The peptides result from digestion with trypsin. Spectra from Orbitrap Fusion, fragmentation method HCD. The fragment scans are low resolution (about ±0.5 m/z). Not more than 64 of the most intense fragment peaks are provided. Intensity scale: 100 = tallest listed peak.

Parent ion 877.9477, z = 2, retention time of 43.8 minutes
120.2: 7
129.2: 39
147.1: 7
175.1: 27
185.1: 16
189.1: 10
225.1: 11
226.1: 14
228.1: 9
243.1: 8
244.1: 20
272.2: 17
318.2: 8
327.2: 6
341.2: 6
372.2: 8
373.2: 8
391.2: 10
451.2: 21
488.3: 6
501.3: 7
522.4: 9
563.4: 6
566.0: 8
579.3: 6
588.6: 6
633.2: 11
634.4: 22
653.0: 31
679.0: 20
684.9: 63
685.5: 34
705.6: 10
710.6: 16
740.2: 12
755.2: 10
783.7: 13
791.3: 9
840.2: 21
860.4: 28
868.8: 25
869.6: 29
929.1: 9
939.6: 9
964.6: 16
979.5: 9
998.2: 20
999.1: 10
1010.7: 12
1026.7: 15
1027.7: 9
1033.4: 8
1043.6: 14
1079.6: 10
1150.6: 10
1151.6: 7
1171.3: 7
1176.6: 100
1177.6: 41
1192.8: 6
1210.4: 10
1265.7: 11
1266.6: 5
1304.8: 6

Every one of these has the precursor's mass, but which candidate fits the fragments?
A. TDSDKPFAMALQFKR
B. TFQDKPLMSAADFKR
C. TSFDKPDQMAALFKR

Answer: C, TSFDKPDQMAALFKR.

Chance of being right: 99%
Assigned peaks: 120.2 (imm(F)), 175.1 (y(1)), 189.1 (b(2)), 318.2 (b(3)-H2O), 451.2 (b(4)), 563.4 (y(4)), 579.3 (b(5)), 634.4 (y(5)), 653.0 (y(11)²⁺), 705.6 (y(6)), 710.6 (y(12)²⁺), 791.3 (b(7)), 868.8 (precursor-H2O²⁺), 964.6 (y(8)), 1033.4 (b(9)-NH3), 1079.6 (y(9)), 1176.6 (y(10)), 1177.6 (y(10)+i), 1304.8 (y(11))